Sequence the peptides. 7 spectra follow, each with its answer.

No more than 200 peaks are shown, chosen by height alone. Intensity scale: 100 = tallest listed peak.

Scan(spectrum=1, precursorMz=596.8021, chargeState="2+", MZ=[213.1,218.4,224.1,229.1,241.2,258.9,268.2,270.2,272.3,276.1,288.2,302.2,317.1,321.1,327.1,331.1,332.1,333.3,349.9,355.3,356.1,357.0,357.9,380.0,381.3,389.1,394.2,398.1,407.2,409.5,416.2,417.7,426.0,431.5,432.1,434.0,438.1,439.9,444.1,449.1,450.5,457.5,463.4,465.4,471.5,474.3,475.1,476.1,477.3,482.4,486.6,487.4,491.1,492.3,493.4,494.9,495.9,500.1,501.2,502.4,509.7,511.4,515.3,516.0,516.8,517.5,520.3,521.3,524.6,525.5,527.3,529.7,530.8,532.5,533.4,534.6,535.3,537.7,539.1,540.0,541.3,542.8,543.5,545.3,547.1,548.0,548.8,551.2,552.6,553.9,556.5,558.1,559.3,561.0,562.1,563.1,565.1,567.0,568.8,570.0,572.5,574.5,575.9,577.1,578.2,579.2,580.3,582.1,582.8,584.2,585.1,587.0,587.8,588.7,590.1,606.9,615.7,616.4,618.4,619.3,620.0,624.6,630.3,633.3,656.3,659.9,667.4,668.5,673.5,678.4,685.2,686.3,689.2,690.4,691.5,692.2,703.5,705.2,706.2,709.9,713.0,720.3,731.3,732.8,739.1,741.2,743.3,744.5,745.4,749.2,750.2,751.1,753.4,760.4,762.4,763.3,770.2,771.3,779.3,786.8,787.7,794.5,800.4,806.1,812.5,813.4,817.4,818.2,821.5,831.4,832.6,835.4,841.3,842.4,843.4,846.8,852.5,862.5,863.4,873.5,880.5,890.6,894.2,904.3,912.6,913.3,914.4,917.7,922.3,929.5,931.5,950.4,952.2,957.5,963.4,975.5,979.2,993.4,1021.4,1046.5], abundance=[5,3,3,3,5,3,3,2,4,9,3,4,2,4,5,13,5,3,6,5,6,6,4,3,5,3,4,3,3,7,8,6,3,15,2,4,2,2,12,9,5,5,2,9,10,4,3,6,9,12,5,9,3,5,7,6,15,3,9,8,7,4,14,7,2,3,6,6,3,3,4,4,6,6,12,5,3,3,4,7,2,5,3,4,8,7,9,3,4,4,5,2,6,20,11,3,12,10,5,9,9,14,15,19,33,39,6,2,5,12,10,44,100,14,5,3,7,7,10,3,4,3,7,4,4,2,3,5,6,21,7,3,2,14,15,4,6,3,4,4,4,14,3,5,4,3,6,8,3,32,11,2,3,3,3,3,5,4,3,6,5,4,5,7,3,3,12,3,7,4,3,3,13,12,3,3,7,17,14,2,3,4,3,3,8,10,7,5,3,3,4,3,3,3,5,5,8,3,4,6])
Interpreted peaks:
| m/z | ion |
|---|---|
| 449.1 | y5 |
| 678.4 | y8 |
| 749.2 | y9 |
| 862.5 | y10 |
| 331.1 | b3 |
| 444.1 | b4 |
| 515.3 | b5 |
| 616.4 | b6 |
| 831.4 | b9 |
| 975.5 | b11 |
| 1046.5 | b12 |
| 957.5 | b11-H2O |
| 587.8 | precursor-H2O^2 |
| 750.2 | y9 isotope |
Peptide candidates:
1. SGWIATGASSGAK (confidence 0.99)
Chemical formula: C51H81N15O18
Explained intensity: 18%
Cleavages seen: 8 of 12
Species: Ceratopteris richardii
Order not fixed by the main ion series: S1-W3, G7-A8, S10-G11

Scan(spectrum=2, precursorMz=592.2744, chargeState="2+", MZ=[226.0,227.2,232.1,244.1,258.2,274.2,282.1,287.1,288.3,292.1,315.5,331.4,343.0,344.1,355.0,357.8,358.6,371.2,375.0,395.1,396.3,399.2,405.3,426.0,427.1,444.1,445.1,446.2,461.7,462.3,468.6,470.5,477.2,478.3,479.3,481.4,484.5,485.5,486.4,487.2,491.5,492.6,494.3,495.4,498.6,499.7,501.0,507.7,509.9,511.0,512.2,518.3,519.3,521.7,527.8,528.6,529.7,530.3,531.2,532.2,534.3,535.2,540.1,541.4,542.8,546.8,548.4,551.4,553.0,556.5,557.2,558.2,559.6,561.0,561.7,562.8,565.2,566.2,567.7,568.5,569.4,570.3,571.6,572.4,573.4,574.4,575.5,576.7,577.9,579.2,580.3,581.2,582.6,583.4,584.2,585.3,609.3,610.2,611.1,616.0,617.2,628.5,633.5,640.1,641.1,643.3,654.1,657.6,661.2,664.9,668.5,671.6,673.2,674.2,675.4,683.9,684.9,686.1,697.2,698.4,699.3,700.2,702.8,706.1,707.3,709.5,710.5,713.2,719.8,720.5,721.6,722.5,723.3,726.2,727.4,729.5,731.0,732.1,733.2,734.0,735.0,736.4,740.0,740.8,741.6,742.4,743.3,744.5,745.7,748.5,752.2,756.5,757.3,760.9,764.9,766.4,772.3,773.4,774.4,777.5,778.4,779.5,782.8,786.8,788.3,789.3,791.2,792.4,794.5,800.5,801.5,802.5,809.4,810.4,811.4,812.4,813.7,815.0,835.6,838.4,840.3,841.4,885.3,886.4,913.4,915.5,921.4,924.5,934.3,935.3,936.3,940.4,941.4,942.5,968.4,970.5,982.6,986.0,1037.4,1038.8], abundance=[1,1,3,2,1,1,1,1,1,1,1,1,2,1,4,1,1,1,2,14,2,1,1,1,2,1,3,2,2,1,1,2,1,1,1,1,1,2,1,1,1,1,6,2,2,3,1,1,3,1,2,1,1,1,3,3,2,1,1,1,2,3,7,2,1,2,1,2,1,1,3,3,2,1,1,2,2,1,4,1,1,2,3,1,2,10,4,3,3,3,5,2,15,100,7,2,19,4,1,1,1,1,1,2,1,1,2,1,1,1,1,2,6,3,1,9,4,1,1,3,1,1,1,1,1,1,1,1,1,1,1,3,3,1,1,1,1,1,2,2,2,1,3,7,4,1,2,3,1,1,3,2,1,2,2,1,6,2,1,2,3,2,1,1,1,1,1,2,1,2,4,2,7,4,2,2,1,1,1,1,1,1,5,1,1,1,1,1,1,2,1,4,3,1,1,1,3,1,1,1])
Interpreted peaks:
| m/z | ion |
|---|---|
| 232.1 | y2 |
| 395.1 | y3 |
| 494.3 | y4 |
| 609.3 | y5 |
| 809.4 | y7 |
| 940.4 | y8 |
| 792.4 | y7-NH3 |
| 445.1 | b4-NH3 |
| 557.2 | b5-H2O |
| 558.2 | b5-NH3 |
| 673.2 | b6-NH3 |
| 772.3 | b7-NH3 |
| 935.3 | b8-NH3 |
| 583.4 | precursor-H2O^2 |
| 495.4 | y4 isotope |
| 610.2 | y5 isotope |
| 674.2 | b6-NH3 isotope |
| 773.4 | b7-NH3 isotope |
| 810.4 | y7 isotope |
| 936.3 | b8-NH3 isotope |
Peptide candidates:
1. QDMSIDVYGR (confidence 0.99)
Chemical formula: C49H78N14O18S
Explained intensity: 37%
Cleavages seen: 6 of 9
Species: Ceratopteris richardii
Order not fixed by the main ion series: Q1-D2, S4-I5, G9-R10

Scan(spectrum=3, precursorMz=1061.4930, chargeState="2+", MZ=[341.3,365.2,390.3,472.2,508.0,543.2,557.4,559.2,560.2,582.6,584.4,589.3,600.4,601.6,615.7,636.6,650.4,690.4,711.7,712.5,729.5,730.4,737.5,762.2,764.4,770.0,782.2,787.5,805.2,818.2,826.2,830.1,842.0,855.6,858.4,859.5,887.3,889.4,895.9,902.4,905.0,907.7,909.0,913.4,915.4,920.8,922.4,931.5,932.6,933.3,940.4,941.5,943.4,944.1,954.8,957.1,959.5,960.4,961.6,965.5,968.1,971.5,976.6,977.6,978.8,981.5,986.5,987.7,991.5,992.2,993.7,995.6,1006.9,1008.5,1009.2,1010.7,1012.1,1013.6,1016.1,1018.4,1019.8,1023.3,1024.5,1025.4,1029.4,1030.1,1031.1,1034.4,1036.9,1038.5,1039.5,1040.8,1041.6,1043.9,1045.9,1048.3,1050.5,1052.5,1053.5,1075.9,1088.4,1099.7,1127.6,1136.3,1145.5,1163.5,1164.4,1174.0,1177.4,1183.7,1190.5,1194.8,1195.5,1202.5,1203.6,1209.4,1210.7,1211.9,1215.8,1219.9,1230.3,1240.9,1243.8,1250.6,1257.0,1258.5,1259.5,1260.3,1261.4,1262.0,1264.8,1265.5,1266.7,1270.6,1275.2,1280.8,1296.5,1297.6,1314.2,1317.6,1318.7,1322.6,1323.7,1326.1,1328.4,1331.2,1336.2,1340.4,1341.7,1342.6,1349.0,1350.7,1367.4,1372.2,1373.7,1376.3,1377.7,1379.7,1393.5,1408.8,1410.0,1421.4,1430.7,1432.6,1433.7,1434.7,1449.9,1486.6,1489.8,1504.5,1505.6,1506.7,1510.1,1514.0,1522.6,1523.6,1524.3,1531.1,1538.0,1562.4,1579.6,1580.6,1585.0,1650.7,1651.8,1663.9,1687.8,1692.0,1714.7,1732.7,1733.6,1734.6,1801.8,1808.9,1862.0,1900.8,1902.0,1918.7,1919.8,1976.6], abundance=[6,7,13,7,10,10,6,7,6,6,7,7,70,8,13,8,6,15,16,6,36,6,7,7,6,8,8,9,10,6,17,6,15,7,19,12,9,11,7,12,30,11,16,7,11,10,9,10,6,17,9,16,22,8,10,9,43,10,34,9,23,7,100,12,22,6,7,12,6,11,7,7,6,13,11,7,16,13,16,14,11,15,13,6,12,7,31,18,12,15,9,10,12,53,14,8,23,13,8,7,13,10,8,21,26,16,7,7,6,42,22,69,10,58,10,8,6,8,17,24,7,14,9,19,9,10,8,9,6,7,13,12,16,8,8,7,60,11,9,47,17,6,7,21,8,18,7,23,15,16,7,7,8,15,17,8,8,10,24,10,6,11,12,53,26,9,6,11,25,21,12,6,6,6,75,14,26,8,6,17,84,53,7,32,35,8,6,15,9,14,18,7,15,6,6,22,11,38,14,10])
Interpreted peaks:
| m/z | ion |
|---|---|
| 390.3 | y4 |
| 600.4 | y6 |
| 729.5 | y7 |
| 858.4 | y8 |
| 959.5 | y9 |
| 1088.4 | y10 |
| 1145.5 | y11 |
| 1202.5 | y12 |
| 1317.6 | y13 |
| 1432.6 | y14 |
| 1579.6 | y15 |
| 1650.7 | y16 |
| 1808.9 | y18 |
| 905.0 | y18^2 |
| 961.6 | y19^2 |
| 472.2 | b5 |
| 543.2 | b6 |
| 690.4 | b7 |
| 805.2 | b8 |
| 1034.4 | b11 |
| 1163.5 | b12 |
| 1393.5 | b14 |
| 1522.6 | b15 |
| 1732.7 | b17 |
| 1918.7 | b19 |
| 1127.6 | y11-H2O |
| 902.4 | b9-H2O |
| 1504.5 | b15-H2O |
| 1714.7 | b17-H2O |
| 1801.8 | b18-H2O |
| 1900.8 | b19-H2O |
| 1052.5 | precursor-H2O^2 |
| 601.6 | y6 isotope |
| 730.4 | y7 isotope |
| 859.5 | y8 isotope |
| 960.4 | y9 isotope |
| 1164.4 | b12 isotope |
| 1203.6 | y12 isotope |
| 1318.7 | y13 isotope |
| 1433.7 | y14 isotope |
| 1505.6 | b15-H2O isotope |
| 1523.6 | b15 isotope |
| 1580.6 | y15 isotope |
| 1651.8 | y16 isotope |
| 1733.6 | b17 isotope |
| 1902.0 | b19-H2O isotope |
| 1919.8 | b19 isotope |
Peptide candidates:
1. EAISAAFDDGGETEEPLSVGK (confidence 0.99)
Chemical formula: C90H140N22O37
Explained intensity: 37%
Cleavages seen: 15 of 20
Species: Ceratopteris richardii
Order not fixed by the main ion series: E1-A2, S4-A5, P16-L17, S18-V19, G20-K21

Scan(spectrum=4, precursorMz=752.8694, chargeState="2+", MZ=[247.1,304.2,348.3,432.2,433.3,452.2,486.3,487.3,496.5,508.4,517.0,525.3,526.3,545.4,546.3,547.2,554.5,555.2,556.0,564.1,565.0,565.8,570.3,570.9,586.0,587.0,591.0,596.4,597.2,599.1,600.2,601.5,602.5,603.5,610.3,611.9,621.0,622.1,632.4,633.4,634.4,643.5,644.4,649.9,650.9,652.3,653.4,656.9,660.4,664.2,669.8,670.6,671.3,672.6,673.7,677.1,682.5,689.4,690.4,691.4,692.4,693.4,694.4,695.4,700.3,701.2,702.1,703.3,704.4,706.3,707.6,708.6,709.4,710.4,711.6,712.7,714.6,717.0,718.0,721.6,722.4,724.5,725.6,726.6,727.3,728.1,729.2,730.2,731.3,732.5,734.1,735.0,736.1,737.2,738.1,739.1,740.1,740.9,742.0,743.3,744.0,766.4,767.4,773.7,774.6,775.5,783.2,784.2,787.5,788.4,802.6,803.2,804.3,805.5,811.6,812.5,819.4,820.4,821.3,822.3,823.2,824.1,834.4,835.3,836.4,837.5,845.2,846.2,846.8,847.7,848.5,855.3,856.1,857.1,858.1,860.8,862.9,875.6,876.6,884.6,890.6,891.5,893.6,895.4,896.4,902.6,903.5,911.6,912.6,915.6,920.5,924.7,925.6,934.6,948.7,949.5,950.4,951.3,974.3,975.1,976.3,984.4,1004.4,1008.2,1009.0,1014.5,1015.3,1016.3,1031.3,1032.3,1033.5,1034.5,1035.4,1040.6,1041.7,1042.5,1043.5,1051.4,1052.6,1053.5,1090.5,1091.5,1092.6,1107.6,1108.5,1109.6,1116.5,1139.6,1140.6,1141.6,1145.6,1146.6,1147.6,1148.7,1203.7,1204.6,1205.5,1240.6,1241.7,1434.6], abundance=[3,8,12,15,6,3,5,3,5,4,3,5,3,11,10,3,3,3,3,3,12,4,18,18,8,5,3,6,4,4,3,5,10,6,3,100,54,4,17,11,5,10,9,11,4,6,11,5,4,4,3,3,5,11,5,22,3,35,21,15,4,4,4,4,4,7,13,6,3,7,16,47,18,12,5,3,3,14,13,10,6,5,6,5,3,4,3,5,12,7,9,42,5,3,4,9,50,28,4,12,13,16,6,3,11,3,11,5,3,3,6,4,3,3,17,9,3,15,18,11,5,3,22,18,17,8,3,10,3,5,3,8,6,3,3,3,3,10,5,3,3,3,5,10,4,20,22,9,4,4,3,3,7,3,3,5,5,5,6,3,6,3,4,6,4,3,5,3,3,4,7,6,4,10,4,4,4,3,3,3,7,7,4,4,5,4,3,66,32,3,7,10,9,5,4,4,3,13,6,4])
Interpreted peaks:
| m/z | ion |
|---|---|
| 525.3 | y5 |
| 596.4 | y6 |
| 766.4 | y8 |
| 895.4 | y9 |
| 1042.5 | y10 |
| 1139.6 | y11 |
| 570.3 | y11^2 |
| 1240.6 | y12 |
| 621.0 | y12^2 |
| 610.3 | b5 |
| 739.1 | b6 |
| 611.9 | y12-H2O^2 |
| 247.1 | b2-H2O |
| 348.3 | b3-H2O |
| 891.5 | b8-H2O |
| 744.0 | precursor-H2O^2 |
| 767.4 | y8 isotope |
| 896.4 | y9 isotope |
| 1140.6 | y11 isotope |
| 1241.7 | y12 isotope |
Peptide candidates:
1. YTTPFEGLASYGAK (confidence 0.99)
Chemical formula: C70H101N15O22
Explained intensity: 22%
Cleavages seen: 7 of 13
Species: Ceratopteris richardii
Order not fixed by the main ion series: Y1-T2, G7-L8, S10-K14

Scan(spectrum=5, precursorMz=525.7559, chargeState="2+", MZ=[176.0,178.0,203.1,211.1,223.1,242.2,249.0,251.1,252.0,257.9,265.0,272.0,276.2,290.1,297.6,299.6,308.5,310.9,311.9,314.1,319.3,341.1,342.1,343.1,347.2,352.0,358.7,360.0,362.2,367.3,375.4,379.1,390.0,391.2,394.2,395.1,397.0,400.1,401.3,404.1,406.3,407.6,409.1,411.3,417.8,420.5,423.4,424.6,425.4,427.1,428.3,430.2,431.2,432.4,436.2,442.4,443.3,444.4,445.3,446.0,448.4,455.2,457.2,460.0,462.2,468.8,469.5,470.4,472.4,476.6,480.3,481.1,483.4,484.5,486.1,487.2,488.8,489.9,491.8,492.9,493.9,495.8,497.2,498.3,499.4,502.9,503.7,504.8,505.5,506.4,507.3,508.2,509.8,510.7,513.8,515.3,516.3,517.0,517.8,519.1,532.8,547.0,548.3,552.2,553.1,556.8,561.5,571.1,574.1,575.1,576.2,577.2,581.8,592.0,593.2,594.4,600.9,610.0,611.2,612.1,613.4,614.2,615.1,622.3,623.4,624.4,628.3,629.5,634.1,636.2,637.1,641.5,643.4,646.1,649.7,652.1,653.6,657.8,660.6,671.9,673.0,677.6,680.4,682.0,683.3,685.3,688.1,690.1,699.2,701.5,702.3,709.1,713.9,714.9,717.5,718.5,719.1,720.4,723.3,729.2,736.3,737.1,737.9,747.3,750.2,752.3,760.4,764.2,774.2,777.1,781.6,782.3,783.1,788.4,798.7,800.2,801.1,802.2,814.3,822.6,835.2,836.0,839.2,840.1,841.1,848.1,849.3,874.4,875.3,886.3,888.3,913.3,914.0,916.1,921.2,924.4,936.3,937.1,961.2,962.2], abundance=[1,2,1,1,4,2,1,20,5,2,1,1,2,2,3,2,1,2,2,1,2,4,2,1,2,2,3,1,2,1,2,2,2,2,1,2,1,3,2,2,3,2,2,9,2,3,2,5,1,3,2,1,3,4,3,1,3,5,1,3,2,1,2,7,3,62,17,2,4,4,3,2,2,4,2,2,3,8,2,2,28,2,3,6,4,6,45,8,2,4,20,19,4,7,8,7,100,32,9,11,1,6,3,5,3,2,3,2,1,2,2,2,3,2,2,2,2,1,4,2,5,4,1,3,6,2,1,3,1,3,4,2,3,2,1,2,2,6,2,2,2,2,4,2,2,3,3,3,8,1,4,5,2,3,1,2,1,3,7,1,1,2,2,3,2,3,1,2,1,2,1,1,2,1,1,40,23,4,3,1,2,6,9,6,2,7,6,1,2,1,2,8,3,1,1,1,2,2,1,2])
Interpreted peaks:
| m/z | ion |
|---|---|
| 468.8 | y3 |
| 699.2 | y5 |
| 800.2 | y6 |
| 251.1 | b2 |
| 352.0 | b3 |
| 516.3 | precursor-H2O^2 |
| 801.1 | y6 isotope |
Peptide candidates:
1. HLTTEM(+15.99)FR (confidence 0.90)
Chemical formula: C45H71N13O14S
Explained intensity: 27%
Cleavages seen: 3 of 7
Species: Ceratopteris richardii
Order not fixed by the main ion series: H1-L2, T4-E5, M6-R8

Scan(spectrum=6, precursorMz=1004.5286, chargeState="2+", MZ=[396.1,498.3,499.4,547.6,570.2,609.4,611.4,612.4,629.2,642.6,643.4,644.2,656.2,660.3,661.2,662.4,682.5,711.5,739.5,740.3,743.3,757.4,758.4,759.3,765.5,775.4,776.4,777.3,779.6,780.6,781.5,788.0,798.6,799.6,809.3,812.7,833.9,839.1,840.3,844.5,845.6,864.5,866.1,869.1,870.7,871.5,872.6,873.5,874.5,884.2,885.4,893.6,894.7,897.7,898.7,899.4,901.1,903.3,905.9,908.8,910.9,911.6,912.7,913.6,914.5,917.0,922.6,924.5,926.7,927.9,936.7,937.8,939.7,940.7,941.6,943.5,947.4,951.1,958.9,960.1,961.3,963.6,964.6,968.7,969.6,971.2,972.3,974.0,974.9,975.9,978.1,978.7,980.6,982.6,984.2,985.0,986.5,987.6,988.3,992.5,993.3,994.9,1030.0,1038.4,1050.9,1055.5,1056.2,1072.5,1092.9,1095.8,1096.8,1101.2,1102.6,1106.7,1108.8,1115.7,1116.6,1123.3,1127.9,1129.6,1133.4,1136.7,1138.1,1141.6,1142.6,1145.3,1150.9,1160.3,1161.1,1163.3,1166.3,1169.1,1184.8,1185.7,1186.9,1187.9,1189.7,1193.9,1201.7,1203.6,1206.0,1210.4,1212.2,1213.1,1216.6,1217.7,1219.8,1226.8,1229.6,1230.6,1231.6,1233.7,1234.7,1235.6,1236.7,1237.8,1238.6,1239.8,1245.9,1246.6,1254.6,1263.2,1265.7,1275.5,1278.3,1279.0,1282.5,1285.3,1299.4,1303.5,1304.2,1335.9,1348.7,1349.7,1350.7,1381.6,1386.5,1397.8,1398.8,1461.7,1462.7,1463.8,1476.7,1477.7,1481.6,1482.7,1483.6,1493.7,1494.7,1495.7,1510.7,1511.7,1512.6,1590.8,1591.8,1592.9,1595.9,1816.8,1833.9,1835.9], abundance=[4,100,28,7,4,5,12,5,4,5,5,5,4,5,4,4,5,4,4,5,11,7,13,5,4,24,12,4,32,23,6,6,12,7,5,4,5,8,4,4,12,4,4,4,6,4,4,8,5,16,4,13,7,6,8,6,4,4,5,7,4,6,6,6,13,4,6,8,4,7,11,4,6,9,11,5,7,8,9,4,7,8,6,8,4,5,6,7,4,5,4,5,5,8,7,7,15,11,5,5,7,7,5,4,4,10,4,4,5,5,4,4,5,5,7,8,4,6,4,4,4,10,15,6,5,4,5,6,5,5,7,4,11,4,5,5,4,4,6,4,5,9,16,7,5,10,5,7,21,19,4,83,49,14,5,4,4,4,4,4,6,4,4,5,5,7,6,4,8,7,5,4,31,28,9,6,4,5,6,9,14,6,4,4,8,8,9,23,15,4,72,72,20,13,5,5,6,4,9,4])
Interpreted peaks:
| m/z | ion |
|---|---|
| 498.3 | y4 |
| 611.4 | y5 |
| 682.5 | y6 |
| 779.6 | y7 |
| 893.6 | y8 |
| 1136.7 | y10 |
| 1233.7 | y11 |
| 1348.7 | y12 |
| 1461.7 | y13 |
| 845.6 | y15^2 |
| 660.3 | b6 |
| 775.4 | b7 |
| 1229.6 | b11 |
| 1510.7 | b14 |
| 1833.9 | b17 |
| 1216.6 | y11-NH3 |
| 757.4 | b7-H2O |
| 758.4 | b7-NH3 |
| 1493.7 | b14-NH3 |
| 844.5 | a8 |
| 1482.7 | a14 |
| 1590.8 | y14 or b15-NH3 |
| 499.4 | y4 isotope |
| 612.4 | y5 isotope |
| 759.3 | b7-NH3 isotope |
| 776.4 | b7 isotope |
| 894.7 | y8 isotope |
| 1230.6 | b11 isotope |
| 1234.7 | y11 isotope |
| 1349.7 | y12 isotope |
| 1494.7 | b14-NH3 isotope |
| 1511.7 | b14 isotope |
Peptide candidates:
1. GFNVELDPENNPALPLIR (confidence 0.99)
Chemical formula: C90H142N24O28
Explained intensity: 42%
Cleavages seen: 11 of 17
Species: Ceratopteris richardii
Order not fixed by the main ion series: G1-N3, V4-E5, E9-N10, P15-I17

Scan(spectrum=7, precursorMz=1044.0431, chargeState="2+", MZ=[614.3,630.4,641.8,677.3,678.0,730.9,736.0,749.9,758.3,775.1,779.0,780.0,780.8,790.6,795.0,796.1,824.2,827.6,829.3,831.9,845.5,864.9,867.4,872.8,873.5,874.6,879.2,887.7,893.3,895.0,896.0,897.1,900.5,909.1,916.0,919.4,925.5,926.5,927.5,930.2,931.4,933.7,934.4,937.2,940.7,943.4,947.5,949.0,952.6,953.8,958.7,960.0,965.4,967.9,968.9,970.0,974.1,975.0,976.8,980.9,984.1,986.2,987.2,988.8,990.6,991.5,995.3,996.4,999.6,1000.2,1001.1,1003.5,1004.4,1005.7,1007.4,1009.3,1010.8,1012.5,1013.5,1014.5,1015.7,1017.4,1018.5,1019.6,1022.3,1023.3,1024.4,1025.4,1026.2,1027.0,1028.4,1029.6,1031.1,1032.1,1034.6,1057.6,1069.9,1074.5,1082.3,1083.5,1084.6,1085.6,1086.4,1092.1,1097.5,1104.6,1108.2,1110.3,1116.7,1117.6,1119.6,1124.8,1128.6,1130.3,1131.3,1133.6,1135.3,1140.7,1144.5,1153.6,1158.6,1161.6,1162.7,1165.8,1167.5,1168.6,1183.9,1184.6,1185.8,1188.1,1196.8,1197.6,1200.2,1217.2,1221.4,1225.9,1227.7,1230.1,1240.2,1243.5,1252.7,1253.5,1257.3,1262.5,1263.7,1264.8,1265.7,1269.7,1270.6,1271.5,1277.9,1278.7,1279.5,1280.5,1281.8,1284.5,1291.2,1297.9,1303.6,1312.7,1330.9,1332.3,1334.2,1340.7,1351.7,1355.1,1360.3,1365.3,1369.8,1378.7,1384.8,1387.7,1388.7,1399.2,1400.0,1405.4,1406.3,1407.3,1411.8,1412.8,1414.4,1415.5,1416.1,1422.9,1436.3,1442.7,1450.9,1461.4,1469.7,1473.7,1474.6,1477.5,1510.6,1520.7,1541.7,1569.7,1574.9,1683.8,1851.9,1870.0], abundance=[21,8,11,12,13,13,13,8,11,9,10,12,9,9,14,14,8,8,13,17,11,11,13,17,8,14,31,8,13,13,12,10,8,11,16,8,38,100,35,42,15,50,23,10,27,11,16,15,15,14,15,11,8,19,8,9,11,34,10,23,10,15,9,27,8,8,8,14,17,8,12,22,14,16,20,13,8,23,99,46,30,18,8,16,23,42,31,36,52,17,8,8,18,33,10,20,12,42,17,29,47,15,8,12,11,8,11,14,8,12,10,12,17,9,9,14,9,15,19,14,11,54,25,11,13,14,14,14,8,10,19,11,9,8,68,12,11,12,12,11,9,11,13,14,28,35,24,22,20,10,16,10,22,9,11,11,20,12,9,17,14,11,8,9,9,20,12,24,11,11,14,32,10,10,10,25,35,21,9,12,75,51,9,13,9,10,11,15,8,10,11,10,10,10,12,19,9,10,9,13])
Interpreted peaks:
| m/z | ion |
|---|---|
| 614.3 | y6 |
| 926.5 | y9 |
| 1013.5 | y10 |
| 1084.6 | y11 |
| 1312.7 | y13 |
| 1411.8 | y14 |
| 1003.5 | b8 |
| 1074.5 | b9 |
| 1161.6 | b10 |
| 1473.7 | b13 |
| 1683.8 | b15 |
| 758.3 | b6-NH3 |
| 1144.5 | b10-NH3 |
| 927.5 | y9 isotope |
| 1004.4 | b8 isotope |
| 1014.5 | y10 isotope |
| 1085.6 | y11 isotope |
| 1162.7 | b10 isotope |
| 1474.6 | b13 isotope |
Peptide candidates:
1. DNWLFVEVASPSQPLSVAK (confidence 0.99)
Chemical formula: C96H147N23O29
Explained intensity: 18%
Cleavages seen: 7 of 18
Species: Ceratopteris richardii
Order not fixed by the main ion series: D1-F5, E7-V8, P11-Q13, P14-L15, S16-K19

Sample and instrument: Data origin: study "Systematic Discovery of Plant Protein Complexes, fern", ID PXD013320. Sample organism: Ceratopteris richardii. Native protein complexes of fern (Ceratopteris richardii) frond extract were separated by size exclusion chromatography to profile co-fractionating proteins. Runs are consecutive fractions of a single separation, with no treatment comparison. Proteins were digested with trypsin. The mass spectrometer was Orbitrap Fusion. Fragment m/z values are accurate only to about 0.5.